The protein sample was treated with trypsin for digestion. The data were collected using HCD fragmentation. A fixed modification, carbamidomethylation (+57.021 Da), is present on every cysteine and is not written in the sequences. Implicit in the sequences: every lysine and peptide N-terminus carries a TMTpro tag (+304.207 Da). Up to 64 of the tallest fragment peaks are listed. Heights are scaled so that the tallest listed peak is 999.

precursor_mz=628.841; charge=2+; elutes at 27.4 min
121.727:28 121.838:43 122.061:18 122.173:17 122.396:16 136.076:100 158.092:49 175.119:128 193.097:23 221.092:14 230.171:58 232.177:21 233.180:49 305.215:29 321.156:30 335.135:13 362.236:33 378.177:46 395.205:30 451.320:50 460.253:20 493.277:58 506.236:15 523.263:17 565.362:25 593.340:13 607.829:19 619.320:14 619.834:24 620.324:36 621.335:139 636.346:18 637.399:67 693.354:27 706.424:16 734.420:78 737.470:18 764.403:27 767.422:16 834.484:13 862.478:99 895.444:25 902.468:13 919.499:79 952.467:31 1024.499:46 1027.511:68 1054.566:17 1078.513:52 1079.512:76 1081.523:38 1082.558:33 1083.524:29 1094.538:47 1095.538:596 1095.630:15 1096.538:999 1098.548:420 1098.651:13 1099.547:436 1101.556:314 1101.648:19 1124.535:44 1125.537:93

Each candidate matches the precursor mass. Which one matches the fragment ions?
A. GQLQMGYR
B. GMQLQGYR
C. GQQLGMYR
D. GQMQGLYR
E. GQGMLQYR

Answer: B

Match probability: 99%
Matched peaks:
| m/z | ion |
|---|---|
| 136.076 | Y immonium |
| 158.092 | y1-NH3 |
| 175.119 | y1 |
| 305.215 | tag ion |
| 321.156 | y2-NH3 |
| 362.236 | b1 |
| 378.177 | y3-NH3 |
| 395.205 | y3 |
| 493.277 | b2 |
| 506.236 | y4-NH3 |
| 523.263 | y4 |
| 593.340 | a3 |
| 619.320 | y5-NH3 |
| 619.834 | parent-H2O++ |
| 620.324 | parent-NH3++ |
| 621.335 | b3 |
| 636.346 | y5 |
| 706.424 | a4 |
| 734.420 | b4 |
| 764.403 | y6 |
| 834.484 | a5 |
| 862.478 | b5 |
| 895.444 | y7 |
| 902.468 | b6-NH3 |
| 919.499 | b6 |
| 1054.566 | a7 |
| 1082.558 | b7 |